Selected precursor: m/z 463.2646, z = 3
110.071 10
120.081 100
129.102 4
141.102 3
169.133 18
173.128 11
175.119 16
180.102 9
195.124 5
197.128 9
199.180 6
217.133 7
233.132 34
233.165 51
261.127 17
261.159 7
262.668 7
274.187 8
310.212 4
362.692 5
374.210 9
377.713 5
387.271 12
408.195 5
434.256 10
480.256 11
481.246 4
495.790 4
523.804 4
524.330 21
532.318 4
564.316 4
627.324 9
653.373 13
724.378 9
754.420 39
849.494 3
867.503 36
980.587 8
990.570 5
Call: FIM(+15.99)ILTEHLVR
P(correct): 99%
Molecular formula: C64H106N16O16S
Calculated monoisotopic mass: 1386.7693 Da
Precursor error: +1.9 ppm
Protein: Nuclear cap-binding protein subunit 1 (NCBP1, Q09161)
Species: Homo sapiens
Order not shown by the fragments: F1-I2
Fragment annotation: immonium F = 120.081, a2 = 233.165, y6 = 754.420, y7 = 867.503, IM(+15.99)-CO internal = 233.132, y4 = 524.330, IM(+15.99) internal = 261.127, y1 = 175.119, y5 = 653.373, y3 = 387.271, immonium H = 110.071, y7++ = 434.256, IM(+15.99)I internal = 374.210, y8 = 980.587, y2 = 274.187, b2 = 261.159, y4++ = 262.668, y6++ = 377.713, b3 = 408.195, y9-CH4SO++ = 532.318, y9++ = 564.316, y7-H2O = 849.494

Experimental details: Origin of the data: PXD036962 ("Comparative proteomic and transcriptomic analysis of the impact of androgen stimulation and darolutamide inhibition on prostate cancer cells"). Organism of origin: Homo sapiens. The sample was digested using trypsin. Acquired on Q Exactive Plus with HCD.